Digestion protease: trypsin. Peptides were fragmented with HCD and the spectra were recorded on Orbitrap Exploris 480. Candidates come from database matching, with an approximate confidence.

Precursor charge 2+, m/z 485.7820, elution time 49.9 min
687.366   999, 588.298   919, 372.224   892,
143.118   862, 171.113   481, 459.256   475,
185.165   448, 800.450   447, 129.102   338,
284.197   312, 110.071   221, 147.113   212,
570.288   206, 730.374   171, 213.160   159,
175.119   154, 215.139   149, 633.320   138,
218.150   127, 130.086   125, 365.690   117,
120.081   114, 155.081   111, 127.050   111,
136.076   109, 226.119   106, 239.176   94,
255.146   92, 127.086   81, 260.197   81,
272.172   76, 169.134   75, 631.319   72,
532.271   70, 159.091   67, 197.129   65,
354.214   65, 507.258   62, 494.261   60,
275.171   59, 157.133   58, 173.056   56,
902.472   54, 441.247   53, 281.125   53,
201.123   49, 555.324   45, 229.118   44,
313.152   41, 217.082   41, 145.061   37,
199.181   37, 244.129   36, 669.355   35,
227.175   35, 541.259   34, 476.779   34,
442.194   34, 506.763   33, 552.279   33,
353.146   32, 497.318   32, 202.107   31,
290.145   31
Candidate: GLLVESPGAK (0.99)
Modifications: none; Calculated monoisotopic mass: 969.5495 Da; Intensity explained: 74%; Precursor neutral mass: 969.549 Da
Peak labels: 147.113 (y1), 218.150 (y2), 275.171 (y3), 372.224 (y4), 459.256 (y5), 588.298 (y6), 687.366 (y7), 800.450 (y8), 171.113 (b2), 284.197 (b3), 129.102 (y1-H2O), 130.086 (y1-NH3), 201.123 (y2-NH3), 354.214 (y4-H2O), 441.247 (y5-H2O), 570.288 (y6-H2O), 669.355 (y7-H2O), 143.118 (a2), 476.779 (precursor-H2O²⁺), 127.086 (int(PG-CO)), 155.081 (int(PG)), 185.165 (int(LV-CO)), 199.181 (int(LL-CO)), 213.160 (int(LV)), 217.082 (int(ES)), 226.119 (int(PGA)), 227.175 (int(LL)), 229.118 (int(VE)), 313.152 (int(SPGA))